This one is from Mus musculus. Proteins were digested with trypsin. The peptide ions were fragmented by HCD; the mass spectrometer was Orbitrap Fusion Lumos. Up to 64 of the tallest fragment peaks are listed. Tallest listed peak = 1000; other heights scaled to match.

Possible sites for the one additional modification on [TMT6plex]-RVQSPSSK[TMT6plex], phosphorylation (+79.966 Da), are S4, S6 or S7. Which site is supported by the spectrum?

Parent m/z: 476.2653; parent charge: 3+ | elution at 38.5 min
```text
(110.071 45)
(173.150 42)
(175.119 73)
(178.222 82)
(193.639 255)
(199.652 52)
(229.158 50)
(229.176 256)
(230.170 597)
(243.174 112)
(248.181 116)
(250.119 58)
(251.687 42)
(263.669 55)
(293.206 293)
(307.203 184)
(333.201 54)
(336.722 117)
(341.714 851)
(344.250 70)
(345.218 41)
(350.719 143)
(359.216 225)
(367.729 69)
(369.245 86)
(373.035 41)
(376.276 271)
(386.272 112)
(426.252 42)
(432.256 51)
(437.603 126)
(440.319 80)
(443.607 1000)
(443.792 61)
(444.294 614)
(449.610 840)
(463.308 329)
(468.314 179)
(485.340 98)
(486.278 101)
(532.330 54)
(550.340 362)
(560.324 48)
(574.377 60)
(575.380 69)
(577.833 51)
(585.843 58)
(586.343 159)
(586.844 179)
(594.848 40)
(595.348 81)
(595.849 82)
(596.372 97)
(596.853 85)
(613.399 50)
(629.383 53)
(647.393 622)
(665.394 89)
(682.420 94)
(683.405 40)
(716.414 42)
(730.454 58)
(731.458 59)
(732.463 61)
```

y3 at 550.340 and y4 at 647.393 will fit S4 but will not fit S6. S4, not S7, is consistent with y2 at 463.308, y3 at 550.340 and y4 at 647.393. S4 carries the modification: [TMT6plex]-RVQS[Phospho]PSSK[TMT6plex].

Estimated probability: 99%
Peak annotations: b1++ (193.639) | intact tag (230.170) | b2++ (243.174) | b3++ (307.203) | b4-H3PO4++ (341.714) | y1 (376.276) | b1 (386.272) | p-H3PO4+++ (443.607) | y2 (463.308) | b2-NH3 (468.314) | b2 (485.340) | y3-H2O (532.330) | y3 (550.340) | b3-NH3 (596.372) | b3 (613.399) | y4-H2O (629.383) | y4 (647.393) | b4-H3PO4 (682.420) | y5-H3PO4 (716.414)